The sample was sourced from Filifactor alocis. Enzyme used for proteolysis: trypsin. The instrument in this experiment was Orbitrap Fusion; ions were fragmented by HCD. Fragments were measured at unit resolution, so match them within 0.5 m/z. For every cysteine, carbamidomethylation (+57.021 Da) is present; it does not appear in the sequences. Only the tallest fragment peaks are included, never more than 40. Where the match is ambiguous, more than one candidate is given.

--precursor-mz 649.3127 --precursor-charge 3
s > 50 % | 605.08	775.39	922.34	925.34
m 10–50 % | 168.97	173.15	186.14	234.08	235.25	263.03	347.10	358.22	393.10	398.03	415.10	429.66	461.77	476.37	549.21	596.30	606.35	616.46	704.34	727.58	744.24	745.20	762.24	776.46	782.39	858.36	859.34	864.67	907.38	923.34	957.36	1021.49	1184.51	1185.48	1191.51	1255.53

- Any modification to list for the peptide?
  Reportable modification: yes; oxidation on M11.

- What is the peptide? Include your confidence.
  GQGGDYLAYVM[Oxidation]AVEELSK [99%]

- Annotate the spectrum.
  b2-NH3 (168.97), b2 (186.14), y2 (234.08), y3 (347.10), b5-NH3 (398.03), b5 (415.10), y8 2+ (461.77), y4 (476.37), y5 (605.08), y6 (704.34), b8-H2O (744.24), b8 (762.24), y7 (775.39), y7 M+1 (776.46), b9-H2O (907.38), y8 (922.34), y8 M+1 (923.34), b9 (925.34), y9 (1021.49), y10 (1184.51), y10 M+1 (1185.48), y11 (1255.53)

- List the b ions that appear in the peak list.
  b2, b5, b8 and b9.

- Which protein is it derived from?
  Acyl-CoA dehydrogenase, C-terminal domain protein (HMPREF0389_00744, D6GPX1), residues 61 to 78.

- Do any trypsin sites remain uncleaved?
  Missed sites: 0.

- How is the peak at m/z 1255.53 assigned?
  The signal at m/z 1255.53 is annotated y11: the last 11 residues (AYVMAVEELSK), charge 1+.